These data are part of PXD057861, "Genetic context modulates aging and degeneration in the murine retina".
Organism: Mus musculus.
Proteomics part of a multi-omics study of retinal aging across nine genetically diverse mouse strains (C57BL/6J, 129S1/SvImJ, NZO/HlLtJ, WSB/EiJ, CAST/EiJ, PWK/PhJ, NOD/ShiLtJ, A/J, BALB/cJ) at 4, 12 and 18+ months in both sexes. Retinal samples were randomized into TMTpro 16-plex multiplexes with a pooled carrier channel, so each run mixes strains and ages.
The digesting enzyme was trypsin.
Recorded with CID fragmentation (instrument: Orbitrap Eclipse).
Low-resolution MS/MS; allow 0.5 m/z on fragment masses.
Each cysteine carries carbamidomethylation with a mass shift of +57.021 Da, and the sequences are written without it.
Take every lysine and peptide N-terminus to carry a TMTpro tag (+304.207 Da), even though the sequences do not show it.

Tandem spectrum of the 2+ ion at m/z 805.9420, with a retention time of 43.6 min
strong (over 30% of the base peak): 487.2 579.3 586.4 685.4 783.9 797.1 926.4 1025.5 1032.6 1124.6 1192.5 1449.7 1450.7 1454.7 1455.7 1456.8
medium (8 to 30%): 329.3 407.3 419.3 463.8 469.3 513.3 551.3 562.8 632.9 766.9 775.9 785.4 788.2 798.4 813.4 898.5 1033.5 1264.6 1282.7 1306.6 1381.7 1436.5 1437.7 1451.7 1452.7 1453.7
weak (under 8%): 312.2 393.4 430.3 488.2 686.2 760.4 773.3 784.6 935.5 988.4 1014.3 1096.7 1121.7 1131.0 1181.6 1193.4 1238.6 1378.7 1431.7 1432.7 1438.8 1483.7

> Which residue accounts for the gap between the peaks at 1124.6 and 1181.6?
The two peaks differ by 57.0; this matches glycine (G), residue mass 57.0.

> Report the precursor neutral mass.
First m/z − 1.00728, then × 2: 1609.869 Da.

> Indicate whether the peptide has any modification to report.
No, none to report.

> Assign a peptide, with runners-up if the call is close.
NCPHIVVGTPGR
Estimated confidence: high

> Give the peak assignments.
ion	m/z
prec-H2O^2	797.1
y10	1032.6
b7	1124.6
b6	1025.5
b5	926.4
y7	685.4
y11	1192.5
y6	586.4
b2	579.3
y5	487.2
b9	1282.7
b1	419.3
b4	813.4
a2	551.3
y8	798.4
a5	898.5
b9-H2O	1264.6
b6^2	513.3
y3	329.3
y10 M+1	1033.5
a4	785.4
b7^2	562.8
y5-H2O	469.3
b8	1181.6
y9	935.5
y11 M+1	1193.4
y3-NH3	312.2
y4	430.3
y5 M+1	488.2
y7 M+1	686.2
a7	1096.7

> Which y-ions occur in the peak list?
y3, y4, y5, y6, y7, y8, y9, y10 and y11.

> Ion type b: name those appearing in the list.
b1, b2, b4, b5, b6, b7, b8 and b9.

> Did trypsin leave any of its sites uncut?
There are none.

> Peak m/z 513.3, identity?
m/z 513.3, ion b6^2, the first 6 residues (NCPHIV), charge 2+.